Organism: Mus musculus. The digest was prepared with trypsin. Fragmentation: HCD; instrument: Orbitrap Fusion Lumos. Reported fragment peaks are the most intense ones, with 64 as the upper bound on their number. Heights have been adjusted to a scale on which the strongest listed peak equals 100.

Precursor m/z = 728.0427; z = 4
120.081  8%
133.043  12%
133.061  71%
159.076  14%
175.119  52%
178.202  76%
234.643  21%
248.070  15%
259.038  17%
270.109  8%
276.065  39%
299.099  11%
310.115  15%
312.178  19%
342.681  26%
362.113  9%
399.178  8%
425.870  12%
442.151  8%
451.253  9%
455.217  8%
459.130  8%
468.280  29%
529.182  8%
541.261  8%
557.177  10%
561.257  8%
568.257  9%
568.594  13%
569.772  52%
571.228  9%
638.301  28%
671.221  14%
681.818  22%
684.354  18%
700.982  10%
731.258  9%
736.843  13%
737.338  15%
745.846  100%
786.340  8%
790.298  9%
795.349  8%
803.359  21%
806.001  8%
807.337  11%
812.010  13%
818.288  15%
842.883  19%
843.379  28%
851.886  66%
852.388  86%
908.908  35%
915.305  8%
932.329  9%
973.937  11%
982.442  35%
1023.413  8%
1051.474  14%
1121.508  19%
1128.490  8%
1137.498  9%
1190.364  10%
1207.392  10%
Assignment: DC[+57.0215]NSC[+57.0215]GDHFNPDGASHGGPQDTDRHR
Confidence: very strong
PTMs: carbamidomethylation on C2 and carbamidomethylation on C5
Formula: C113H165N43O45S2
Monoisotopic mass: 2908.1386 Da
Precursor mass error: +1.1 ppm
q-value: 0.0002
Protein match: Copper chaperone for superoxide dismutase (Ccs, Q9WU84)
Location: 140-165
Taxon: Mus musculus
Observed mass: 2908.142 Da
Residues the ladder does not order: D1-C2, N3-D7, G13-A14, G18-D21, T22-D23
Fragment annotation:
120.081  8% [immonium F]
133.043  12% [immonium C(cam)]
133.061  71% [?]
159.076  14% [int(AS)]
175.119  52% [y1]
178.202  76% [?]
234.643  21% [y3 2+]
248.070  15% [a2]
259.038  17% [?]
270.109  8% [int(PDG)]
276.065  39% [b2]
299.099  11% [?]
310.115  15% [int(GDH)]
312.178  19% [y2]
342.681  26% [y5 2+]
362.113  9% [a3]
399.178  8% [int(HFN)]
425.870  12% [y11 3+]
442.151  8% [?]
451.253  9% [y3-NH3]
455.217  8% [y7-H2O 2+]
459.130  8% [b4-H2O]
468.280  29% [y3]
529.182  8% [?]
541.261  8% [y9 2+]
557.177  10% [?]
561.257  8% [y10-NH3 2+]
568.257  9% [y16 3+]
568.594  13% [y16 3+ isotope]
569.772  52% [y10 2+]
571.228  9% [?]
638.301  28% [y11 2+]
671.221  14% [?]
681.818  22% [y12 2+]
684.354  18% [y5]
700.982  10% [y19 3+]
731.258  9% [?]
736.843  13% [y14-H2O 2+]
737.338  15% [y14-NH3 2+]
745.846  100% [y14 2+]
786.340  8% [?]
790.298  9% [?]
795.349  8% [?]
803.359  21% [y15 2+]
806.001  8% [?]
807.337  11% [?]
812.010  13% [?]
818.288  15% [?]
842.883  19% [y16-H2O 2+]
843.379  28% [y16-NH3 2+]
851.886  66% [y16 2+]
852.388  86% [y16 2+ isotope]
908.908  35% [y17 2+]
915.305  8% [?]
932.329  9% [?]
973.937  11% [y18-NH3 2+]
982.442  35% [y18 2+]
1023.413  8% [?]
1051.474  14% [?]
1121.508  19% [y10-NH3]
1128.490  8% [y21-NH3 2+]
1137.498  9% [?]
1190.364  10% [b10-NH3]
1207.392  10% [b10]